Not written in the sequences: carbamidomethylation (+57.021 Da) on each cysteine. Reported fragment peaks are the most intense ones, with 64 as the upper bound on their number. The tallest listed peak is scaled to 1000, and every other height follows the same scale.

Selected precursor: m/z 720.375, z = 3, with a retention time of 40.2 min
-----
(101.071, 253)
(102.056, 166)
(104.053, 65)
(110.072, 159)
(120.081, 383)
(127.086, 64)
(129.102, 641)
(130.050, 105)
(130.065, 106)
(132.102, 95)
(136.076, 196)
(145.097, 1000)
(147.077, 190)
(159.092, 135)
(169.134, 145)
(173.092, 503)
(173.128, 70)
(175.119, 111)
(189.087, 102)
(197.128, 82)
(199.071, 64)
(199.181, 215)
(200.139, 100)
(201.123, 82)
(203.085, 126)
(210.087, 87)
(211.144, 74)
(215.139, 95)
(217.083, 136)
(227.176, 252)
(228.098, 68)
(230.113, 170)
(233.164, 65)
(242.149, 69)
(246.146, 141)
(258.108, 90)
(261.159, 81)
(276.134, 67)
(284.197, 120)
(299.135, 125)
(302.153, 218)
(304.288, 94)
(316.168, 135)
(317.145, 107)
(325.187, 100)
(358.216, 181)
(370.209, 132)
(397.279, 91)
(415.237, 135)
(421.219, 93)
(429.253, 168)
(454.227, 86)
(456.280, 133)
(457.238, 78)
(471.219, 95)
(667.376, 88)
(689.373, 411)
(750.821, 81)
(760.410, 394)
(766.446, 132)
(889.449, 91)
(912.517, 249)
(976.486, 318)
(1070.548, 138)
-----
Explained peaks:
y1 +I 132.102
y6 689.373
y7 +A 760.410
y8 +E 889.449
y9 +S 976.486
b2 +TA 173.092
b3 +G 230.113
b4 +S 317.145
b11 1070.548
y2-H2O 215.139
b4-H2O 299.135
b6-H2O 471.219
a2 145.097
int. EAG 258.108
int. PVQ 325.187
int. PVQE 454.227
immonium Q 101.071
immonium E 102.056
immonium W 159.092
Likeliest peptide: TAGSTAKPVQEISEAGGRWTI, probability 90%
Modified residues: none
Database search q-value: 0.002
Specificity: one end was not made by the enzyme

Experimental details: The sample originates from Macrostomum lignano. The sample: strain: DV1. Digest: trypsin. The spectra come from Q Exactive, and fragmentation was by HCD.